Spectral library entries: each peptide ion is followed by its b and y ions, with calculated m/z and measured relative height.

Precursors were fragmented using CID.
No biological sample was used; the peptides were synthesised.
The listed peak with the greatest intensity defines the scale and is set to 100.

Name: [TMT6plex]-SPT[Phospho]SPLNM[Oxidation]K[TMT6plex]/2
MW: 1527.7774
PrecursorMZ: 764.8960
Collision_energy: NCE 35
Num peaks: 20
317.202 25 b(1)
376.276 7 y(1)
414.255 6 b(2)
424.249 1 y(5) 2+
467.765 1 y(6) 2+
523.311 5 y(2)
558.272 10 y(7) 2+
595.269 20 b(3)
606.798 3 y(8) 2+
637.354 9 y(3)
682.301 7 b(4)
750.438 7 y(4)
779.354 2 b(5)
847.491 39 y(5)
892.438 3 b(6)
934.523 100 y(6)
1006.481 3 b(7)
1115.537 12 y(7)
1153.516 2 b(8)
1212.590 10 y(8)

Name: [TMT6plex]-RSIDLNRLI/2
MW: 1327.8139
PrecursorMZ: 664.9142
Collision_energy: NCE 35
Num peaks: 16
351.211 4 b(4) 2+
386.271 7 b(1)
401.287 1 y(3)
464.774 4 b(6) 2+
473.303 3 b(2)
515.330 9 y(4)
542.825 27 b(7) 2+
586.387 13 b(3)
599.367 15 b(8) 2+
628.414 100 y(5)
701.414 96 b(4)
743.441 3 y(6)
814.498 2 b(5)
856.525 3 y(7)
928.541 3 b(6)
943.557 13 y(8)

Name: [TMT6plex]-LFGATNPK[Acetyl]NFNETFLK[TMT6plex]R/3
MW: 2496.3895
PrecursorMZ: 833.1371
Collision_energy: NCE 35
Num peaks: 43
323.234 1 y(3) 2+
343.254 21 b(1)
396.768 1 y(4) 2+
447.292 26 y(5) 2+
490.323 19 b(2)
511.813 3 y(6) 2+
532.377 4 y(2)
547.344 18 b(3)
568.835 7 y(7) 2+
607.840 1 b(9) 2+
618.381 20 b(4)
642.369 13 y(8) 2+
645.461 2 y(3)
681.374 6 b(10) 2+
699.391 7 y(9) 2+
719.429 23 b(5)
738.396 1 b(11) 2+
784.443 6 y(10) 2+
792.529 6 y(4)
802.917 7 b(12) 2+
833.472 1 b(6)
853.441 1 b(13) 2+
889.991 19 y(12) 2+
893.577 19 y(5)
926.975 2 b(14) 2+
930.525 4 b(7)
940.515 16 y(13) 2+
976.034 8 y(14) 2+
983.517 1 b(15) 2+
1004.544 51 y(15) 2+
1022.620 3 y(6)
1078.078 100 y(16) 2+
1100.630 7 b(8)
1136.662 11 y(7)
1162.146 50 b(16) 2+
1214.673 8 b(9)
1283.731 13 y(8)
1361.741 3 b(10)
1397.774 8 y(9)
1475.784 3 b(11)
1604.827 4 b(12)
1664.932 6 y(11)
1852.943 1 b(14)

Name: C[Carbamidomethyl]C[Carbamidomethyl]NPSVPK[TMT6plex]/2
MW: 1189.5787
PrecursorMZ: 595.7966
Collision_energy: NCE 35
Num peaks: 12
321.069 8 b(2)
376.276 2 y(1)
435.112 10 b(3)
435.766 4 y(6) 2+
473.328 100 y(2)
532.164 2 b(4)
572.397 3 y(3)
619.196 1 b(5)
659.429 2 y(4)
718.265 35 b(6)
756.482 23 y(5)
870.525 6 y(6)

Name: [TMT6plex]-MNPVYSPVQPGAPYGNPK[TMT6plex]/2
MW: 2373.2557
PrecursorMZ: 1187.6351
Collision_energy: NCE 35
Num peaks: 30
361.211 2 b(1)
376.276 7 y(1)
473.328 24 y(2)
475.254 12 b(2)
572.306 6 b(3)
587.371 3 y(3)
644.393 11 y(4)
671.375 20 b(4)
807.456 3 y(5)
834.438 35 b(5)
904.509 56 y(6)
921.470 44 b(6)
950.512 1 y(16) 2+
975.546 7 y(7)
1018.523 1 b(7)
1032.568 7 y(8)
1117.591 18 b(8)
1129.620 100 y(9)
1245.650 64 b(9)
1257.679 5 y(10)
1342.703 2 b(10)
1356.747 2 y(11)
1399.724 4 b(11)
1453.800 35 y(12)
1470.761 25 b(12)
1540.832 20 y(13)
1703.895 7 y(14)
1730.877 2 b(14)
1900.017 4 y(16)
1901.942 10 b(16)

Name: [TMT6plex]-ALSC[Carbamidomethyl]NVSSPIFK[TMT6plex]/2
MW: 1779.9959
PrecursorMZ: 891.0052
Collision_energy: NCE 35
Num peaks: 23
301.207 18 b(1)
376.276 26 y(1)
414.291 24 b(2)
501.323 15 b(3)
523.344 49 y(2)
636.428 3 y(3)
661.354 12 b(4)
684.363 3 y(10) 2+
733.481 100 y(4)
775.397 46 b(5)
820.513 38 y(5)
874.465 53 b(6)
907.545 64 y(6)
961.497 38 b(7)
1006.613 16 y(7)
1048.529 43 b(8)
1120.656 17 y(8)
1145.582 2 b(9)
1258.666 27 b(10)
1280.687 15 y(9)
1367.719 31 y(10)
1405.735 17 b(11)
1480.803 14 y(11)

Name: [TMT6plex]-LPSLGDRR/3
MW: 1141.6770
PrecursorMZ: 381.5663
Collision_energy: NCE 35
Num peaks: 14
166.114 100 y(2) 2+
175.119 20 y(1)
223.627 4 y(3) 2+
252.138 5 y(4) 2+
308.680 4 y(5) 2+
331.220 7 y(2)
343.254 22 b(1)
400.722 14 y(7) 2+
484.790 25 b(7) 2+
503.268 5 y(4)
527.339 35 b(3)
640.423 4 b(4)
697.445 1 b(5)
812.472 34 b(6)

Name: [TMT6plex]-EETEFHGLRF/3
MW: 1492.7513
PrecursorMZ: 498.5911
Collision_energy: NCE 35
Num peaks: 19
166.086 2 y(1)
315.180 67 y(5) 2+
322.187 2 y(2)
359.213 4 b(1)
388.714 77 y(6) 2+
435.271 12 y(3)
453.235 2 y(7) 2+
488.255 30 b(2)
492.293 100 y(4)
501.740 2 b(6) 2+
530.251 12 b(7) 2+
568.280 2 y(9) 2+
586.793 2 b(8) 2+
589.303 9 b(3)
629.352 38 y(5)
664.843 8 b(9) 2+
718.346 85 b(4)
776.420 9 y(6)
865.414 49 b(5)

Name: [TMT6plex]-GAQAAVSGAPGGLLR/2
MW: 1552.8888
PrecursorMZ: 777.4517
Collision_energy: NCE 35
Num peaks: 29
287.192 10 b(1)
288.203 2 y(2)
342.214 1 y(7) 2+
358.229 21 b(2)
401.287 2 y(3)
458.309 16 y(4)
486.287 50 b(3)
499.293 1 y(11) 2+
515.330 2 y(5)
557.324 55 b(4)
612.383 58 y(6)
628.362 86 b(5)
683.420 11 y(7)
727.430 69 b(6)
740.441 39 y(8)
814.462 22 b(7)
827.473 84 y(9)
871.484 36 b(8)
926.542 57 y(10)
942.521 100 b(9)
997.579 57 y(11)
1039.573 3 b(10)
1068.616 50 y(12)
1096.595 4 b(11)
1153.616 12 b(12)
1196.675 28 y(13)
1266.700 12 b(13)
1267.712 15 y(14)
1379.784 17 b(14)

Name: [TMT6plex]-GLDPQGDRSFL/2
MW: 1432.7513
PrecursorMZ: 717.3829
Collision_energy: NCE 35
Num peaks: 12
287.192 1 b(1)
400.276 3 b(2)
515.303 100 b(3)
517.749 3 y(9) 2+
522.303 9 y(4)
534.785 3 b(8) 2+
578.301 1 b(9) 2+
637.330 1 y(5)
651.836 5 b(10) 2+
740.414 1 b(5)
912.462 7 b(7)
919.463 90 y(8)

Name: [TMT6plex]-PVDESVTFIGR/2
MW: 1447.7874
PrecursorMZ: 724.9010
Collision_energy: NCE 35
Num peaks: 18
232.140 1 y(2)
345.224 2 y(3)
426.291 11 b(2)
492.293 3 y(4)
541.318 96 b(3)
593.341 7 y(5)
670.361 15 b(4)
692.409 21 y(6)
757.393 10 b(5)
779.441 22 y(7)
856.461 11 b(6)
908.484 100 y(8)
957.509 11 b(7)
1023.511 18 y(9)
1104.578 9 b(8)
1122.579 6 y(10)
1217.661 6 b(9)
1274.683 14 b(10)

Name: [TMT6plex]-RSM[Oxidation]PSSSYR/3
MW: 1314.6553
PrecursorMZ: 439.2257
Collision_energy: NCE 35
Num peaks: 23
175.119 59 y(1)
193.639 25 b(1) 2+
237.155 36 b(2) 2+
256.627 7 y(4) 2+
300.143 7 y(5) 2+
310.673 23 b(3) 2+
338.182 16 y(2)
348.669 75 y(6) 2+
359.199 7 b(4) 2+
386.271 32 b(1)
402.715 14 b(5) 2+
422.187 50 y(7) 2+
425.214 100 y(3)
446.231 9 b(6) 2+
473.303 7 b(2)
489.747 95 b(7) 2+
512.246 82 y(4)
571.279 75 b(8) 2+
599.278 36 y(5)
620.339 2 b(3)
696.331 84 y(6)
843.367 2 y(7)
978.488 5 b(7)

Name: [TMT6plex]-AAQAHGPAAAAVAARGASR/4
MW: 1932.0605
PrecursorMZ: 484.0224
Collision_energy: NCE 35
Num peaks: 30
175.119 1 y(1)
195.608 2 y(4) 2+
354.703 43 b(5) 2+
372.244 2 b(2)
383.214 37 b(6) 2+
390.210 13 y(4)
394.230 1 y(8) 2+
409.230 2 y(14) 3+
429.749 4 y(9) 2+
431.740 2 b(7) 2+
454.916 26 y(15) 3+
465.267 10 y(10) 2+
467.259 10 b(8) 2+
500.303 24 b(3)
502.777 3 b(9) 2+
515.293 3 b(15) 3+
536.305 11 y(12) 2+
538.296 6 b(10) 2+
544.961 1 y(18) 3+
557.980 2 b(17) 3+
571.340 40 b(4)
573.815 7 b(11) 2+
584.831 65 y(13) 2+
586.990 5 b(18) 3+
613.342 100 y(14) 2+
623.349 4 b(12) 2+
658.867 1 b(13) 2+
681.871 5 y(15) 2+
708.399 4 b(5)
765.421 3 b(6)

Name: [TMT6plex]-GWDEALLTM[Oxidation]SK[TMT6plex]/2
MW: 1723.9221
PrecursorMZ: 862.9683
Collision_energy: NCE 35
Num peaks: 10
463.308 14 y(2)
588.298 100 b(3)
711.391 14 y(4)
717.341 29 b(4)
788.378 29 b(5)
824.475 14 y(5)
901.462 43 b(6)
1008.596 14 y(7)
1014.546 29 b(7)
1137.639 43 y(8)